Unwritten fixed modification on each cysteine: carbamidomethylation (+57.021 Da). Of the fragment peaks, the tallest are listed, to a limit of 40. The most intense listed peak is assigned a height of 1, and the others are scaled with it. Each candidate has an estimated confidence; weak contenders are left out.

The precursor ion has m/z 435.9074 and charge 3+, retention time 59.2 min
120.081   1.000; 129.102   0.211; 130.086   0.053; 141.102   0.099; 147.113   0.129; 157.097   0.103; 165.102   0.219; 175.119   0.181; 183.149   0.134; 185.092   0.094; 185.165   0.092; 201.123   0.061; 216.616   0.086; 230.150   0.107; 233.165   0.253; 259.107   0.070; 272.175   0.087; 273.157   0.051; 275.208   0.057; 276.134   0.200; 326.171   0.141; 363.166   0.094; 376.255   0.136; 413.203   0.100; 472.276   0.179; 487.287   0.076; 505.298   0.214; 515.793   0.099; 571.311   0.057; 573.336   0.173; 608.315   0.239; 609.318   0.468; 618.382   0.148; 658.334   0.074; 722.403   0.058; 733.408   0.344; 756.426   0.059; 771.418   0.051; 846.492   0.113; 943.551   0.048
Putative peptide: FQSPIN(+0.98)IETKK, probability 0.99
Formula: C59H96N14O19
Calculated monoisotopic mass: 1304.6976 Da
Protein: carbonic anhydrase (CA2, C0IX24)
Protein positions: 43-53
Protein's organism: Stylophora pistillata
Observed mass: 1304.700 Da
Peak identities:
* 120.081 = imm. F
* 733.408 = y6
* 505.298 = y4
* 129.102 = y1-H2O
* 276.134 = b2
* 472.276 = y8++
* 618.382 = y5
* 326.171 = PIN(+0.98) internal
* 376.255 = y3
* 147.113 = y1
* 846.492 = y7
* 230.150 = TK internal
* 157.097 = SP-CO internal
* 413.203 = SPIN(+0.98) internal
* 515.793 = y9++
* 185.092 = SP internal
* 363.166 = b3
* 487.287 = y4-H2O
* 259.107 = b2-NH3
* 275.208 = y2
* 571.311 = y10-NH3++
* 130.086 = y1-NH3
* 943.551 = y8

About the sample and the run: Origin (species): Stylophora pistillata. Experimental condition: material: skeleton (cleaned skeletal powder); treatment: BS3 cross-linking; extract: EDTA-insoluble skeletal organic matrix. Protease: trypsin. Instrument of acquisition: Q Exactive HF.